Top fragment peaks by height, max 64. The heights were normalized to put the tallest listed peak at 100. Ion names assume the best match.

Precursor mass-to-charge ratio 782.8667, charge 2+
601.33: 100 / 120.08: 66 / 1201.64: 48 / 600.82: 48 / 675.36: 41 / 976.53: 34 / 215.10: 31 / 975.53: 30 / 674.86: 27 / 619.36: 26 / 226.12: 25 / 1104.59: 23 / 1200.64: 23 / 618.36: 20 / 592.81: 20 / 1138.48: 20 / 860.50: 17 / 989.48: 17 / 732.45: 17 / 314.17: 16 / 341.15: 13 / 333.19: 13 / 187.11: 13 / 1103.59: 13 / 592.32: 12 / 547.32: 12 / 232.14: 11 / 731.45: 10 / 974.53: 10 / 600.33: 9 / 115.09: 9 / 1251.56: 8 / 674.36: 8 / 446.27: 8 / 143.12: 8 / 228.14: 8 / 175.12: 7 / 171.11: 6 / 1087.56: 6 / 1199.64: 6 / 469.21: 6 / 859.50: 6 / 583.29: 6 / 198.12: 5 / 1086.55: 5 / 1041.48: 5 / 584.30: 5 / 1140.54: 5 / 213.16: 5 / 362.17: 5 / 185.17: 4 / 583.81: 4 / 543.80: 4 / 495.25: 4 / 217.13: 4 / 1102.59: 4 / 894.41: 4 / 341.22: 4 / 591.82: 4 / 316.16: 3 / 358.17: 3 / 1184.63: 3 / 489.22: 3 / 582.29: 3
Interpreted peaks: 187.11: a2, 215.10: b2, 314.17: b3, 495.25: y9^2, 989.48: y9, 1138.48: y10, 1251.56: y11
Likeliest peptide: DVVIC(mmts)PDTSLEEAK
Chance of being right: 0.90
Modified residues: methylthio (MMTS) blocking on C5
Elemental formula: C65H109N15O25S2
Monoisotopic mass: 1563.7160 Da
Error: +1.8 ppm
Share of listed intensity explained: 12%
Backbone bonds with an ion: 4 of 13
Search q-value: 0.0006
From protein: Parkinson disease protein 7 homolog (Park7, O88767)
Protein positions: 49-62
Species: Rattus norvegicus
Order not fixed by the main ion series: D1-V2, P6-K14

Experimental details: Source organism: Rattus norvegicus. Conditions of this sample: strain: BXH6 recombinant inbred; material: liver; genotype: wild type. Enzyme: trypsin. Tandem mass spectra were obtained on Orbitrap Exploris 480 by means of HCD fragmentation.